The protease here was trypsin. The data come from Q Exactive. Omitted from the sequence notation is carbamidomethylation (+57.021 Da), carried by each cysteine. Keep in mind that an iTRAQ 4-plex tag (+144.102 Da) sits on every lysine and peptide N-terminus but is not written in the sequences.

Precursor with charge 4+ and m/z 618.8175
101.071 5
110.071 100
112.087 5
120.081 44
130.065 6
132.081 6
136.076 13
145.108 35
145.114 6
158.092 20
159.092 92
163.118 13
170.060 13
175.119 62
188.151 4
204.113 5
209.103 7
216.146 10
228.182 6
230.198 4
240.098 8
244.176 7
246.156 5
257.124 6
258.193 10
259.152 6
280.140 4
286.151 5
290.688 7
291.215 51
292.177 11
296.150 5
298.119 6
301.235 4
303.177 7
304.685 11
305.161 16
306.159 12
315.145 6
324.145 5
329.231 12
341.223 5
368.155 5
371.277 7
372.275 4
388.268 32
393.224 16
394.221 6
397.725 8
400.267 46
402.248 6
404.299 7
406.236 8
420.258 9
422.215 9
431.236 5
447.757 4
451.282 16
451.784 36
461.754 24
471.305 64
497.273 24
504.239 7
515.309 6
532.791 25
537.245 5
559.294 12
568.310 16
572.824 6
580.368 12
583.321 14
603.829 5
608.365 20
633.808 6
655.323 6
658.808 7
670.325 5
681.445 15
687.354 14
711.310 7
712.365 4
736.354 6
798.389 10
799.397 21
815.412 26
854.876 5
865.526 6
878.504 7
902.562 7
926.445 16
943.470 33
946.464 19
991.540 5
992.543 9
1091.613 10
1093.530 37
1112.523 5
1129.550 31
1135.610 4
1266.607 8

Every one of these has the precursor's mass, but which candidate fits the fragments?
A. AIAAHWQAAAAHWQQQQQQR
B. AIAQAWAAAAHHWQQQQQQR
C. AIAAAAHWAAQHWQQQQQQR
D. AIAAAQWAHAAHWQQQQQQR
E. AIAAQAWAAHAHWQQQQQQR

Best fit: A
b and y ions matched to peaks: 23 for A, 14 for B, 15 for C, 18 for D and 17 for E.

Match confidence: firm, 99%
Annotated peaks: imm H = 110.071, imm W = 159.092, b4+ = 471.305, y1+ = 175.119, b3+ = 400.267, whole tag = 145.108, y7+ = 943.470, y8+ = 1129.550, y6+ = 815.412, b9++ = 532.791, b8++ = 497.273, b7++ = 461.754, y1-NH3+ = 158.092, b5+ = 608.365, b10++ = 568.310, y7-NH3+ = 926.445, int. IAAH = 393.224, y5+ = 687.354, a5+ = 580.368, b2+ = 329.231, y4+ = 559.294, b5++ = 304.685, b1+ = 216.146, y6-NH3+ = 798.389, b6++ = 397.725, y9+ = 1266.607, int. AH = 209.103, y2+ = 303.177, int. WQ = 315.145, y9++ = 633.808, int. QQ = 257.124, y2-NH3+ = 286.151, int. HW = 324.145, y8-NH3+ = 1112.523, y3+ = 431.236, int. HW-CO = 296.150, y5-NH3+ = 670.325, imm R-NH3 = 112.087, imm Q = 101.071, b11++ = 603.829, a2+ = 301.235, a3+ = 372.275, a1+ = 188.151, b10+ = 1135.610, int. AAH = 280.140